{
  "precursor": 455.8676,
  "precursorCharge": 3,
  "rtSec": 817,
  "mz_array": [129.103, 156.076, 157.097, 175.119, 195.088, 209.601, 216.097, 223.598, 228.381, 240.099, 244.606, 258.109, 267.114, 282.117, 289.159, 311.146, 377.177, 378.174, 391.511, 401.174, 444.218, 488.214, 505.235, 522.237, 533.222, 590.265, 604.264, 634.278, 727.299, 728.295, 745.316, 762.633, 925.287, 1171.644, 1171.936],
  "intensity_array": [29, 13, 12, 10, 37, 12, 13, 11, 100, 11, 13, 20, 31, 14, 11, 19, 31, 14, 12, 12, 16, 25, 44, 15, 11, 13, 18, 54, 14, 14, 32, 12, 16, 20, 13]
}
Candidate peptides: {"NHHGSAQEQSRD": "near certain"}
Error: -0.6 ppm; Matched intensity: 48%; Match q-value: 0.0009; Observed mass: 1364.581 Da; Specificity: one end was not made by the enzyme
Assignments:
ion	m/z
y5+	634.28
y4+	505.24
b3++	195.09
y6-NH3+	745.32
y3+	377.18
b5++	267.11
y4-NH3+	488.21
b5-H2O++	258.11
b6+	604.26
internal HGS	282.12
y4-NH3++	244.61
internal QS	216.10
b5+	533.22
b4++	223.60

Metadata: Organisms in this study: Homo sapiens and Mus musculus. The study identifies protein partners of endogenous LINE-1 ORF1p in differentiated dopaminergic neurons (human LUHMES and mouse MN9D) by immunoprecipitation with ORF1p antibodies versus rabbit IgG control, followed by quantitative LC-MS/MS. Sample details: material: differentiated dopaminergic neurons. Proteins were subjected to digestion with trypsin. Acquisition details: instrument Orbitrap Exploris 480, fragmentation HCD.